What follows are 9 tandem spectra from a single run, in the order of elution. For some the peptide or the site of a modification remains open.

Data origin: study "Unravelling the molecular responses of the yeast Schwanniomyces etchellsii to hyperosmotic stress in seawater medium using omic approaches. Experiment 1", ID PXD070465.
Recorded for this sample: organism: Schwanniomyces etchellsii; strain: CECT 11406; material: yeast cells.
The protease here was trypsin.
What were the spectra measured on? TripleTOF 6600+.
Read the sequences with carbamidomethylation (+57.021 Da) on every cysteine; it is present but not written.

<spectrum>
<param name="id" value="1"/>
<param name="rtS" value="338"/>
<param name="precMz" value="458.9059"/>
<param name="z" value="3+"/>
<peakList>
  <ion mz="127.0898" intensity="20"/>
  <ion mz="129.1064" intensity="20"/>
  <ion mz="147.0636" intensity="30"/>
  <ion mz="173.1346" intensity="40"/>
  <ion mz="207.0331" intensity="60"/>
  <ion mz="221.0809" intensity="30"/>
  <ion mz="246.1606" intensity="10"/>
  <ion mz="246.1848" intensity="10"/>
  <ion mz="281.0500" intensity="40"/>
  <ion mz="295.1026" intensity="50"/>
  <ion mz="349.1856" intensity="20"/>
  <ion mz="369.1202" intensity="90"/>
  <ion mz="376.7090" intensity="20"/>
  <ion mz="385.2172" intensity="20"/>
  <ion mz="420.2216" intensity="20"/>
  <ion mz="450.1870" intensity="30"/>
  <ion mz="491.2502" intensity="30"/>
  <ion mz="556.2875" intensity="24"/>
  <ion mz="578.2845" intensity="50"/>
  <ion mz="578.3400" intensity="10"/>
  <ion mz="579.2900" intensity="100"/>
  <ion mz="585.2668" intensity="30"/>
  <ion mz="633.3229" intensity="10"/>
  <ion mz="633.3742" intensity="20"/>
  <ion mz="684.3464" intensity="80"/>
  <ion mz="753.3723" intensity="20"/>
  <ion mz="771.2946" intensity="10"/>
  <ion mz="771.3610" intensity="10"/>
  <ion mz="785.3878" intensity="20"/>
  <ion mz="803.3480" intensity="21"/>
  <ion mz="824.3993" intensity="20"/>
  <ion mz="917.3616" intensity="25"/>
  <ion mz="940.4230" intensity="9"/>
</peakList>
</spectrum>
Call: VNRDAQISAASSR
Posterior probability: 0.95
Observed mass: 1373.696 Da
Order not shown by the fragments: V1-A5, S8-A9, S11-R13
Identified fragments: y3 at 349.1856 | y4 at 420.2216 | y6 at 578.2845 | b5 at 556.2875 | b6 at 684.3464

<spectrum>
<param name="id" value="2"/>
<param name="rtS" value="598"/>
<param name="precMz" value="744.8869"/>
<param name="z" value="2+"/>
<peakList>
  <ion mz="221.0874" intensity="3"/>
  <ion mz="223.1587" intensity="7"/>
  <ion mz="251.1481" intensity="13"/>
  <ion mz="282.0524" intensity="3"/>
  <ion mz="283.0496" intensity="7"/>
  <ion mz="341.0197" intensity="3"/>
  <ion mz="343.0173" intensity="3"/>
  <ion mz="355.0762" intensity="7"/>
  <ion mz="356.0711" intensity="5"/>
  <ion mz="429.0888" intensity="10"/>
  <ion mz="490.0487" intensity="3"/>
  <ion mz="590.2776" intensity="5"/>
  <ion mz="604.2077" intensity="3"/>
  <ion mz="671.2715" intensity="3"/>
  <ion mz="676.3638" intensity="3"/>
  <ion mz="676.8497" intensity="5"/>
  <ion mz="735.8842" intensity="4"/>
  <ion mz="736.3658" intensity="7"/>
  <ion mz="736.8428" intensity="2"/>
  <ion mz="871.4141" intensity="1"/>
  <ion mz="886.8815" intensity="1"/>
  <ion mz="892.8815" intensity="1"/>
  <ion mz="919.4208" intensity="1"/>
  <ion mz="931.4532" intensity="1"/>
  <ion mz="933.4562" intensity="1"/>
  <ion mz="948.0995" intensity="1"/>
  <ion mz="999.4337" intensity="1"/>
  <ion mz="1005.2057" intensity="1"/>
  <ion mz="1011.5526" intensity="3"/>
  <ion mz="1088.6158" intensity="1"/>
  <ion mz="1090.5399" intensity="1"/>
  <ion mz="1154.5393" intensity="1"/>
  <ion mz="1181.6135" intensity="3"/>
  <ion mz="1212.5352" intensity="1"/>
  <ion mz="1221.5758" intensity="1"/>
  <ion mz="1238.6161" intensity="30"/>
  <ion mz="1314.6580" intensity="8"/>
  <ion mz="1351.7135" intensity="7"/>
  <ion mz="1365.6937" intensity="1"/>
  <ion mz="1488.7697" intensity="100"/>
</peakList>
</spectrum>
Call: HIGGNSELQQLHR
Posterior probability: 0.60
Observed mass: 1487.759 Da
Identified fragments: y10 at 1181.6135 | y11 at 1238.6161 | y12 at 1351.7135 | y12++ at 676.3638 | b2 at 251.1481 | b12 at 1314.6580 | y11-NH3 at 1221.5758 | b9-NH3 at 919.4208 | a2 at 223.1587 | p-H2O++ at 735.8842 | p-NH3++ at 736.3658 | p at 1488.7697

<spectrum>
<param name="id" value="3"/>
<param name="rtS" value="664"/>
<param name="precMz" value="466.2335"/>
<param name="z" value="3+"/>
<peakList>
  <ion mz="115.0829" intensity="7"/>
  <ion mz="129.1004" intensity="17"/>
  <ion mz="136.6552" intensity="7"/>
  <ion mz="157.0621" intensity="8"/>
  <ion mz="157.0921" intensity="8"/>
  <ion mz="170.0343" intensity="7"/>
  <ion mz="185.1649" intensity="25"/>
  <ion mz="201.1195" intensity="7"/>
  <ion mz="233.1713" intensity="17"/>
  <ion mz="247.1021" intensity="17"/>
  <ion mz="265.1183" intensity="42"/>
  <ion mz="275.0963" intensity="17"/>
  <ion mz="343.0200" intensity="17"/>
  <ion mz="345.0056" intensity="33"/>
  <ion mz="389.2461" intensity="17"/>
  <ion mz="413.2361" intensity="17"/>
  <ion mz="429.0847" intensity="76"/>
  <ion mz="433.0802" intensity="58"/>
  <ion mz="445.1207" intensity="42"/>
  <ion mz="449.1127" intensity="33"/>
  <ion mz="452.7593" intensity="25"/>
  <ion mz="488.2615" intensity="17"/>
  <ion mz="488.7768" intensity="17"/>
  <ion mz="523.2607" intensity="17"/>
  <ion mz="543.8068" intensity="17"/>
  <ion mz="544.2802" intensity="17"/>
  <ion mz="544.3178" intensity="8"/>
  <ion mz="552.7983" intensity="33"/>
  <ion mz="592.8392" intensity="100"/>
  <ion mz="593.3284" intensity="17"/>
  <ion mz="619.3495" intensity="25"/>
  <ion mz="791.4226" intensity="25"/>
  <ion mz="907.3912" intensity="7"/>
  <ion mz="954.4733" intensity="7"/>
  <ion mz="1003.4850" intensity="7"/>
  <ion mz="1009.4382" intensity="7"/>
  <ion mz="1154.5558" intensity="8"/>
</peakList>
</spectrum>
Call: EYEAIKNCTLR
Posterior probability: 0.60
Observed mass: 1395.679 Da
Identified fragments: y3 at 389.2461 | y6 at 791.4226 | y7++ at 452.7593 | y9++ at 552.7983 | y9-NH3++ at 544.2802 | a2 at 265.1183

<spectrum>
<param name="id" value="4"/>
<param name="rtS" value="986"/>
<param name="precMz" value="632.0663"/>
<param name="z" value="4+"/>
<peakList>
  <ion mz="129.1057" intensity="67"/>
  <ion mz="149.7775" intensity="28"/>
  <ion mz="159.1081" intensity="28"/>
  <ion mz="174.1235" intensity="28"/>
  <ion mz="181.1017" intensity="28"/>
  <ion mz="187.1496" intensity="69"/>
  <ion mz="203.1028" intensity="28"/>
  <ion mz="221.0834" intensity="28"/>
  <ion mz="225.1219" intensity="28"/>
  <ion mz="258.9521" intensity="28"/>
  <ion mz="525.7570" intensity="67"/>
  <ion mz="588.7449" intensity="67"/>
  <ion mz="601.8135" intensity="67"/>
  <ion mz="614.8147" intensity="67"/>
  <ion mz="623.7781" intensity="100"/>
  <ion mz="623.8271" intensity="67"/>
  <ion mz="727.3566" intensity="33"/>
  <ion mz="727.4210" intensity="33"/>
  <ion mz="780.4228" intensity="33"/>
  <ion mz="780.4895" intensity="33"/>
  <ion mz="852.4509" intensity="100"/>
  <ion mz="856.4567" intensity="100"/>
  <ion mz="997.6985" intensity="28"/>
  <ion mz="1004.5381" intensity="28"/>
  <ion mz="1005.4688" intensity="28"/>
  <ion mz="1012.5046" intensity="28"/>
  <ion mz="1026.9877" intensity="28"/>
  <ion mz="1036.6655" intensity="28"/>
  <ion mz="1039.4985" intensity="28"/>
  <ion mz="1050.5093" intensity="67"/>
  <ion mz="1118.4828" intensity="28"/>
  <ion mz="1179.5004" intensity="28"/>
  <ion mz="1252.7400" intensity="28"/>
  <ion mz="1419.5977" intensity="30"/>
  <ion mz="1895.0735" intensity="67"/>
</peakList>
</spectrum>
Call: no confident match
Observed mass: 2524.236 Da

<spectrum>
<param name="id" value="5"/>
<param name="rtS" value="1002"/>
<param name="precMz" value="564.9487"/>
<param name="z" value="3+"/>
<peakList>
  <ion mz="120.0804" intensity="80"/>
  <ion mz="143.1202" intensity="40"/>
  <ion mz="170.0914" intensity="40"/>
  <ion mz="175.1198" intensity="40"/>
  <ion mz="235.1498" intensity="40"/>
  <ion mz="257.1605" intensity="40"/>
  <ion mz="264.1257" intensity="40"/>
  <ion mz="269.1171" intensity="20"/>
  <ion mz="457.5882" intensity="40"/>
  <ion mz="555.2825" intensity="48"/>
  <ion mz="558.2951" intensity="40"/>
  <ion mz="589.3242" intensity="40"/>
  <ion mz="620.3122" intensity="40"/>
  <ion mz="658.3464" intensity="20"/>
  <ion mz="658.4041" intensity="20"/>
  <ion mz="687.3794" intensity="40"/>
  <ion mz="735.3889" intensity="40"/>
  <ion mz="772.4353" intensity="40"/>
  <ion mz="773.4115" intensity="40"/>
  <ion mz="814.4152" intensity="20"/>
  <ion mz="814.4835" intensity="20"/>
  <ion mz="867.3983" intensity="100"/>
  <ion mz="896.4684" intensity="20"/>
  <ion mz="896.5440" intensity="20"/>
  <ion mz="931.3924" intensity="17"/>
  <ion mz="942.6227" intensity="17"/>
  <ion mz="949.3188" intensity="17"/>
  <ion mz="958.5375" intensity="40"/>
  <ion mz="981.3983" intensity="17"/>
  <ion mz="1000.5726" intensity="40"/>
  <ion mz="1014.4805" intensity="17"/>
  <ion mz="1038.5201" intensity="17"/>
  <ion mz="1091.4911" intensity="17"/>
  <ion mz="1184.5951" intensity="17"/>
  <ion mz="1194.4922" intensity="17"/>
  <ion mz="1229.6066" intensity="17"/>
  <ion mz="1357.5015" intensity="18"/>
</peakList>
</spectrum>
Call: no confident match
Observed mass: 1691.824 Da

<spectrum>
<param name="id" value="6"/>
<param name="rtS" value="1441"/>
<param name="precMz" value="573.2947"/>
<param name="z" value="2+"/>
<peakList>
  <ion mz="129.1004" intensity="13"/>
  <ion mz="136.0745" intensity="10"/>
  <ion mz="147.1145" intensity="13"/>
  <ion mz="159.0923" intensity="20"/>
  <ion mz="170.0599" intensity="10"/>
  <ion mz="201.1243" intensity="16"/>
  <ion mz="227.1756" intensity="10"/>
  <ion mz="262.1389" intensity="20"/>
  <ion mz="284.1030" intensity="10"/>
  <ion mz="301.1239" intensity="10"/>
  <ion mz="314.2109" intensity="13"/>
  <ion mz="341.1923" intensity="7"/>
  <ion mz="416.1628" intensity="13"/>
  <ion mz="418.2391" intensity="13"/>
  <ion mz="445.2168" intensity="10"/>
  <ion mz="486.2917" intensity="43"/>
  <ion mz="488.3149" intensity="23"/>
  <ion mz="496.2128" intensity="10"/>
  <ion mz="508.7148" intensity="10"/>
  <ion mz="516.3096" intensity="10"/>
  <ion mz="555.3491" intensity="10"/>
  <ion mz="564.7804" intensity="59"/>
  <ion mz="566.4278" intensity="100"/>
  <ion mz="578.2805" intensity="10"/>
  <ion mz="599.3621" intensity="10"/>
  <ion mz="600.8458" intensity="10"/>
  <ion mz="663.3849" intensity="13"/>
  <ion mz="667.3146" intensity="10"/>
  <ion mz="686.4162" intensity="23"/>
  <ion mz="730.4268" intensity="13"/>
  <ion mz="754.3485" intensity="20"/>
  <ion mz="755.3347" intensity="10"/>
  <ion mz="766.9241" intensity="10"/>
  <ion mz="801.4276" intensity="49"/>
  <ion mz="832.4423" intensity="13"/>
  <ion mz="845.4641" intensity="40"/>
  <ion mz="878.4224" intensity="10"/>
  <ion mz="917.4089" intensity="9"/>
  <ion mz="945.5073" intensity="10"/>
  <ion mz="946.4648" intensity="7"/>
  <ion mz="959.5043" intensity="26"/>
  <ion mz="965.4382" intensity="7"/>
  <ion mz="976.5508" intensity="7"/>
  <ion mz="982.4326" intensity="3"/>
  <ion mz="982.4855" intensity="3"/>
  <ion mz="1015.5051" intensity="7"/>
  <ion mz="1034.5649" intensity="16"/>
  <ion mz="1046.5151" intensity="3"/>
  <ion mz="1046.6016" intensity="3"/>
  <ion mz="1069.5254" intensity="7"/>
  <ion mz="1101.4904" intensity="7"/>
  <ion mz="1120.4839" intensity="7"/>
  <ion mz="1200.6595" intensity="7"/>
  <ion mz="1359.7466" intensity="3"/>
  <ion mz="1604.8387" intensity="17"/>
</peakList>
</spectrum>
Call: WNDLELIDK
Posterior probability: 0.95
Observed mass: 1144.575 Da
Order not shown by the fragments: L4-E5
Identified fragments: y1 at 147.1145 | y2 at 262.1389 | y4 at 488.3149 | y6 at 730.4268 | y7 at 845.4641 | y8 at 959.5043 | b2 at 301.1239 | b3 at 416.1628 | b2-NH3 at 284.1030 | b6-NH3 at 754.3485 | b8-NH3 at 982.4326 | p-NH3++ at 564.7804 | imm(W) at 159.0923

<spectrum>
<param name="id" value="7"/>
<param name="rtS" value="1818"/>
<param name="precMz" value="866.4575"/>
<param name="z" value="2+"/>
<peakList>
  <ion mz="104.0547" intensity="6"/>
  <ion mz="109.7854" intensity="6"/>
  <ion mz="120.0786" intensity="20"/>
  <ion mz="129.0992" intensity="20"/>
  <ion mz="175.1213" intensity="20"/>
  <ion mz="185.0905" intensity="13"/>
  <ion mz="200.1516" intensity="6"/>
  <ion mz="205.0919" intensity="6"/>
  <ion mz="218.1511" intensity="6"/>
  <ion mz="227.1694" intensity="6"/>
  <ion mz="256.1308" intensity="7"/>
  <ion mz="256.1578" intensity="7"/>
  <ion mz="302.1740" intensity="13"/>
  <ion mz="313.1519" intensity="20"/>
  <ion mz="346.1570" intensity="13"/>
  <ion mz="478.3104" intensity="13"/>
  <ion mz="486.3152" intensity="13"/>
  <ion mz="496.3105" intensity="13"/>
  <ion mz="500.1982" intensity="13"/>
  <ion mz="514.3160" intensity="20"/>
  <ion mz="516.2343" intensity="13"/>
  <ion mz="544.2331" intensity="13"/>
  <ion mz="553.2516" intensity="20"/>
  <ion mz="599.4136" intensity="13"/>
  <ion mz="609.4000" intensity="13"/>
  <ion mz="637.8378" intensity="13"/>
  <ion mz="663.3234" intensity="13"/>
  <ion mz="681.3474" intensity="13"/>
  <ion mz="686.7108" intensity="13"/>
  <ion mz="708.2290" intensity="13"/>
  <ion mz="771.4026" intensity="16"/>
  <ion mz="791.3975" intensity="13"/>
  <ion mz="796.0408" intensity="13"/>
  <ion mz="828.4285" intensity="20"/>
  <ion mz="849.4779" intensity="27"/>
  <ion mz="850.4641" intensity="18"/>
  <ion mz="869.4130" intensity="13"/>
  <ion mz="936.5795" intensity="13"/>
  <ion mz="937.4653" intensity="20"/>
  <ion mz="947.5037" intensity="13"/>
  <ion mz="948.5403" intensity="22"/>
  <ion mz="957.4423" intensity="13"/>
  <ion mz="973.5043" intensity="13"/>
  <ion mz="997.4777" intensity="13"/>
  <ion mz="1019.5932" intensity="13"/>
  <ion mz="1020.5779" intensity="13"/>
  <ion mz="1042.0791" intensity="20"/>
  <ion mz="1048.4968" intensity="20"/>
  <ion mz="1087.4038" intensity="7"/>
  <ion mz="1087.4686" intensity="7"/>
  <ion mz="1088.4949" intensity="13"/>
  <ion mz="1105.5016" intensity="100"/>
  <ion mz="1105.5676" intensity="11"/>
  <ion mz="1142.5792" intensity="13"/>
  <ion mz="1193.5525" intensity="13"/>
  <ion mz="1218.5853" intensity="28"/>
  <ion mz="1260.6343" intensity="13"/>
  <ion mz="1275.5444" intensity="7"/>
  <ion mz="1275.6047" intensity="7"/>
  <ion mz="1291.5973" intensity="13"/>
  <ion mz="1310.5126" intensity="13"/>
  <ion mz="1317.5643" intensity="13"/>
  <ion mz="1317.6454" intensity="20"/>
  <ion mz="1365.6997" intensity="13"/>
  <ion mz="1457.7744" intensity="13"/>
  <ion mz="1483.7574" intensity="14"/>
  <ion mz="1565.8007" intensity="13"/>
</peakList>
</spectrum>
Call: TSLLVLPGGADLPYCR
Posterior probability: 0.80
Observed mass: 1730.900 Da
Identified fragments: y1 at 175.1213 | y10 at 1105.5016 | y10++ at 553.2516 | y11 at 1218.5853 | y12 at 1317.6454 | b3 at 302.1740 | b5 at 514.3160 | y10-NH3 at 1088.4949 | b5-H2O at 496.3105 | b6-H2O at 609.4000

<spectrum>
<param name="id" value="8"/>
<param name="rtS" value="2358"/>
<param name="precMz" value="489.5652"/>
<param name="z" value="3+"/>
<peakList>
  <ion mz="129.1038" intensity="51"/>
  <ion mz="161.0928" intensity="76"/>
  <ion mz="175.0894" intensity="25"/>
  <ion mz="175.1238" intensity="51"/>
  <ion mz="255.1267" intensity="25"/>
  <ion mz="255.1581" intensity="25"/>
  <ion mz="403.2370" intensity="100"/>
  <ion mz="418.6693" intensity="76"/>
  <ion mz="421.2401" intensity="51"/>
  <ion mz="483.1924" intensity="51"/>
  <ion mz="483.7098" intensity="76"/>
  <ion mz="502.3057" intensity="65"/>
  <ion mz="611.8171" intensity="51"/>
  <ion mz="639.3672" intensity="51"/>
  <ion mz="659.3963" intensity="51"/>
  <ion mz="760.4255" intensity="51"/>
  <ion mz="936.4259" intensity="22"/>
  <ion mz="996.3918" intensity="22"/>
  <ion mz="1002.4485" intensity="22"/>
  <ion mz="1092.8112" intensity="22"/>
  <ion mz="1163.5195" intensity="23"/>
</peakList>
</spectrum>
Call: unidentified
Observed mass: 1465.674 Da

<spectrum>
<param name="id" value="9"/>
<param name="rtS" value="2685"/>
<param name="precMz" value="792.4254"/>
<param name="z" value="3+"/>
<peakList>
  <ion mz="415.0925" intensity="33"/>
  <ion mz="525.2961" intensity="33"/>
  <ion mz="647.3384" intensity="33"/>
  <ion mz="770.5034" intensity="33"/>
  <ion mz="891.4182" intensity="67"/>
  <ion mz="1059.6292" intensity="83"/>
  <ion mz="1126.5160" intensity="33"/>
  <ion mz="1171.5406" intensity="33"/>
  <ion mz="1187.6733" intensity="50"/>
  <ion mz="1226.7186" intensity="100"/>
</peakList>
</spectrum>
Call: QNADYGLELALGASTTLLAAGIGR
Posterior probability: 0.50
Observed mass: 2374.254 Da
Identified fragments: y8 at 770.5034 | y11 at 1059.6292 | y13 at 1187.6733 | b11-NH3 at 1171.5406